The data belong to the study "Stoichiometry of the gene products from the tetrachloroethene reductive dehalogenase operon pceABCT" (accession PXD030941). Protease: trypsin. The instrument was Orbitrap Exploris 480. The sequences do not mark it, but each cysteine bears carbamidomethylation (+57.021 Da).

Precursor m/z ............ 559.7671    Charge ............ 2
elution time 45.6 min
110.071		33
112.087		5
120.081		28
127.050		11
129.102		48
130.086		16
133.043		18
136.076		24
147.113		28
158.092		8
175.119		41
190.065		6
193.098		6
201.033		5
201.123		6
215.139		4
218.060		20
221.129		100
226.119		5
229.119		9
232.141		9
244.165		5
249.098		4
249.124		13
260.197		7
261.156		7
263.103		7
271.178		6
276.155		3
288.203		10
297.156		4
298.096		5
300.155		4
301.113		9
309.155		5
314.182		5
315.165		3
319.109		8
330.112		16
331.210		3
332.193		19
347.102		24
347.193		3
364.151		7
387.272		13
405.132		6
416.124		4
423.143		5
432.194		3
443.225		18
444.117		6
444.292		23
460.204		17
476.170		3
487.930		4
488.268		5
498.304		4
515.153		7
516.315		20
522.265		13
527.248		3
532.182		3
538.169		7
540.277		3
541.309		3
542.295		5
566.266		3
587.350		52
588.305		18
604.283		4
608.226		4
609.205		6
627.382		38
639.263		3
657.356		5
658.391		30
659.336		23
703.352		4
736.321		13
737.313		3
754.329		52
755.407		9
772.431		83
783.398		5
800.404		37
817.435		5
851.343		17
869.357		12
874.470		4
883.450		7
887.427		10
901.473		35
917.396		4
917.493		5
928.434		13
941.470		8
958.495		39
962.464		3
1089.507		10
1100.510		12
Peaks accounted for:
ion	m/z
y1+	175.12
y2+	288.20
y3+	387.27
y4+	516.32
y5+	587.35
y6+	658.39
y7+	772.43
y8+	901.47
y9+	958.50
b2+	218.06
b3+	347.10
b5+	532.18
y1-NH3+	158.09
y2-NH3+	271.18
y4-H2O+	498.30
y7-NH3+	755.41
y9-NH3+	941.47
b4-NH3+	444.12
b5-NH3+	515.15
a1+	133.04
a2+	190.07
a3+	319.11
internal AEV	300.16
internal GEN	301.11
R-NH3 immonium	112.09
Candidate: CGENAAEVLR 99%
Formula: C44H75N15O17S; Calculated monoisotopic mass: 1117.5186 Da; Precursor error: +0.9 ppm; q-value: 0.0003; Residues whose order the peaks leave open: none